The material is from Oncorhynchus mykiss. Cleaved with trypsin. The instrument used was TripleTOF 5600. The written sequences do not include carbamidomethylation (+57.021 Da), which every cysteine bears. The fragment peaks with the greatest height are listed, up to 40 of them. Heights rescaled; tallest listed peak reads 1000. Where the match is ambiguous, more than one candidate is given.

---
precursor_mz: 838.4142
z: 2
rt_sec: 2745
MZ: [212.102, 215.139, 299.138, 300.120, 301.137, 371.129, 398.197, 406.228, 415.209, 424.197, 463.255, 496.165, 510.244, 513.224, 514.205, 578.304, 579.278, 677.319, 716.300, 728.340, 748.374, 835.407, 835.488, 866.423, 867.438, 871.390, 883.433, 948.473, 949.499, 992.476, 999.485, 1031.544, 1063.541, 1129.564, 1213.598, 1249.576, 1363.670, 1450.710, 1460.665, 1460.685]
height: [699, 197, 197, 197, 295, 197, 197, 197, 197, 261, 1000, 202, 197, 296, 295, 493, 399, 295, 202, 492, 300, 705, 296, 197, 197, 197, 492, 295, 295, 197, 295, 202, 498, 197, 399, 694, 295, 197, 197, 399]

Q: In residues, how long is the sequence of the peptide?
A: Its length is 16 residues.

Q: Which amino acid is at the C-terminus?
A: Lysine (K)

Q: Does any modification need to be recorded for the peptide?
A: No, nothing to report.

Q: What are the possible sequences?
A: KSPNWDLSAVDGTSAK
Certainty: 0.99
Also possible: none close

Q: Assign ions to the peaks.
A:
y4: 406.228
y5: 463.255
b13-H2O++: 677.319
b6: 728.340
y8: 748.374
y9: 835.407
b9: 999.485
y11: 1063.541
b11: 1213.598
y13: 1363.670
y14: 1460.685

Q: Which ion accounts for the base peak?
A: For m/z 463.255, the assignment is y5: the last 5 residues (GTSAK), charge 1+.

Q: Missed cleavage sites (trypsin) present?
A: 1 missed: after K1.

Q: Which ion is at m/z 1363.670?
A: Ion y13 is the peak at m/z 1363.670: the last 13 residues (NWDLSAVDGTSAK), charge 1+.